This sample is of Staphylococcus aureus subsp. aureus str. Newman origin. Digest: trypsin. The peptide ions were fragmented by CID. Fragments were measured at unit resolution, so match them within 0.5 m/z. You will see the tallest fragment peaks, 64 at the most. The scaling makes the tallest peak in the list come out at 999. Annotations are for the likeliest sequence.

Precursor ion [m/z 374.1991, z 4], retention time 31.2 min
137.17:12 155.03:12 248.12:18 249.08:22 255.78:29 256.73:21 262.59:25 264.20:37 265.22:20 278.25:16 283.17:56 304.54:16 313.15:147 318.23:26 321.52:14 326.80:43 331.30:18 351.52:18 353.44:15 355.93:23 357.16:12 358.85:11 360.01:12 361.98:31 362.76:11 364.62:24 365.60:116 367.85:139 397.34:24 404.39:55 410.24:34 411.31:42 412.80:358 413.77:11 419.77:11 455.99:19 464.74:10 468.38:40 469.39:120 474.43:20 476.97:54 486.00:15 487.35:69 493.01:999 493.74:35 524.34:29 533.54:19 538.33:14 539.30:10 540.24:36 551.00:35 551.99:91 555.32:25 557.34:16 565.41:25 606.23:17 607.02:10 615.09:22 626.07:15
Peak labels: y4 (411.31) | y5 +I (524.34) | y7(2+) +YH (412.80) | y8(2+) +I (469.39) | y8(3+) (313.15) | y9(2+) +Y (551.00) | y9(3+) (367.85) | b2-NH3 (249.08) | b4-NH3 (540.24)
Possible identities:
1. QHQYIYHIGQAK(+8.01) [very high]
Molecular formula: C62[13C]6H100N18[15N]2O18; Error: +0.4 ppm; Share of listed intensity explained: 29%; Backbone bonds with an ion: 5 of 11; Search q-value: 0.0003; Protein match: Uncharacterized protein (NWMN_2348, A0A0H3KAA6); Position in protein: 163-174; Residues the ladder does not order: Q1-Q3, Y6-H7, G9-K12